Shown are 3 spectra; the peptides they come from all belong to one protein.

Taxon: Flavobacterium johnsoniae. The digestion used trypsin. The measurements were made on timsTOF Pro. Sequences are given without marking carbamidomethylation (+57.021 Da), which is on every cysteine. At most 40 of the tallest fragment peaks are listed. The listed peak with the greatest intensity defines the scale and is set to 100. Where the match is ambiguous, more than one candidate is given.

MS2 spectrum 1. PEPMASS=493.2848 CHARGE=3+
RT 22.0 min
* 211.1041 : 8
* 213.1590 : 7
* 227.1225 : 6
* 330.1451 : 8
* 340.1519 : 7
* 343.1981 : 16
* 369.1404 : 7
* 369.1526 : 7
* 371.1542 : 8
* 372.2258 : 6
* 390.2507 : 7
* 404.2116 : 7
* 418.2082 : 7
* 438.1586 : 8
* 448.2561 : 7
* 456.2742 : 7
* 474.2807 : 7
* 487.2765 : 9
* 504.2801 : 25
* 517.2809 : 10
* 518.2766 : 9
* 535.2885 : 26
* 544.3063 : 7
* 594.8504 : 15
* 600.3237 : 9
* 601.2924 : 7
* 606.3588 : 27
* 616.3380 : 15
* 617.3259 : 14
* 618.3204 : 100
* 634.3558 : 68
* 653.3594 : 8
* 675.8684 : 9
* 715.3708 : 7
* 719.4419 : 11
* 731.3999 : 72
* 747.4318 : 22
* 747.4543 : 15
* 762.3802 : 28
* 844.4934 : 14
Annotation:
  213.16 internal VI
  343.20 internal VGSV
  372.23 y3-NH3
  448.26 b4
  487.28 p-H2O+++
  504.28 y4
  517.28 b5-H2O
  535.29 b5
  544.31 y10++
  601.29 y5-NH3
  606.36 a6
  616.34 b6-H2O
  617.33 b6-NH3
  618.32 y5
  634.36 b6
  719.44 a7
  731.40 y6
  747.43 b7
  844.49 y7
Candidate sequences:
* KYVGSVILNDNKK (99%)

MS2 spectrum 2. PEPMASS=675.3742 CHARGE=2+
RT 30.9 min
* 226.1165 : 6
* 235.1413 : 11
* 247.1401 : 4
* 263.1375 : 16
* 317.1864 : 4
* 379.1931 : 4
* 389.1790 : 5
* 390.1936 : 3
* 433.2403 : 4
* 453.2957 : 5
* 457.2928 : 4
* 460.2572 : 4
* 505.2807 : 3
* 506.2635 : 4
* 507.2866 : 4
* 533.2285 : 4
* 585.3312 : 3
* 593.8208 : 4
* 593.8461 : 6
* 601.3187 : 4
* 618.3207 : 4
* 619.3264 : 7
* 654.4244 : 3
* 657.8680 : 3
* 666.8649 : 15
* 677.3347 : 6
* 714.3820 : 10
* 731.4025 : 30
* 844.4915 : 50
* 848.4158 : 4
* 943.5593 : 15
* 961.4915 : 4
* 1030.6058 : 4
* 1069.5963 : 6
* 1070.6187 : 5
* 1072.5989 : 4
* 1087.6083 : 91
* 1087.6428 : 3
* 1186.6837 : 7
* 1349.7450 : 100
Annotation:
  235.14 a2
  263.14 b2
  389.18 b4-H2O
  506.26 b5
  507.29 y9-NH3++
  585.33 y11-NH3++
  593.85 y11++
  618.32 y5
  666.86 p-NH3++
  714.38 y6-NH3
  731.40 y6
  844.49 y7
  943.56 y8
  961.49 b9
  1030.61 y9
  1069.60 y10-H2O
  1087.61 y10
  1186.68 y11
  1349.75 p
Candidate sequences:
* YVGSVILNDNKK (99%)

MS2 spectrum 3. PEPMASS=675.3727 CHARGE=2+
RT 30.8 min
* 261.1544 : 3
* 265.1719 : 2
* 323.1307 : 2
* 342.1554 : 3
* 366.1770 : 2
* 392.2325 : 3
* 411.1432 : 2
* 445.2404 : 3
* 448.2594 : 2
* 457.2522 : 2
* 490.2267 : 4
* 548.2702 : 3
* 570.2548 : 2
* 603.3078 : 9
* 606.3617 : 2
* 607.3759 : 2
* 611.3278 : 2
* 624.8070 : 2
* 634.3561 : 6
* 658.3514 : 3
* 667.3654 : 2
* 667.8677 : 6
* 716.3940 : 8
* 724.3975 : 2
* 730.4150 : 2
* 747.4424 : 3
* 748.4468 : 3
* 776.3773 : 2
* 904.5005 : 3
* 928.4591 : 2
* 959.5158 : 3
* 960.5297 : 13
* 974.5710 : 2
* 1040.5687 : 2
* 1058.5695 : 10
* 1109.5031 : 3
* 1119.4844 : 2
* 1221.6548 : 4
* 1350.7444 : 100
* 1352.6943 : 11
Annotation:
  261.15 y2
  448.26 b4
  490.23 y4
  603.31 y5
  606.36 a6
  611.33 y11++
  634.36 b6
  716.39 y6
  730.42 b7-NH3
  747.44 b7
  959.52 y9
  974.57 b9
  1040.57 y10-H2O
  1058.57 y10
  1221.65 y11
Candidate sequences:
* KYVGSVILNDNK (99%)

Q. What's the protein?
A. Outer membrane receptor for ferrienterochelin and colicins (SAMN05444388_103236, A0A1M5KW87).

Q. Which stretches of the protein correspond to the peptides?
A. KYVGSVILNDNK (84-95), KYVGSVILNDNKK (84-96), YVGSVILNDNKK (85-96).

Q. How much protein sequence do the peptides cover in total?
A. Covered: 13 of 805 residues = 2%.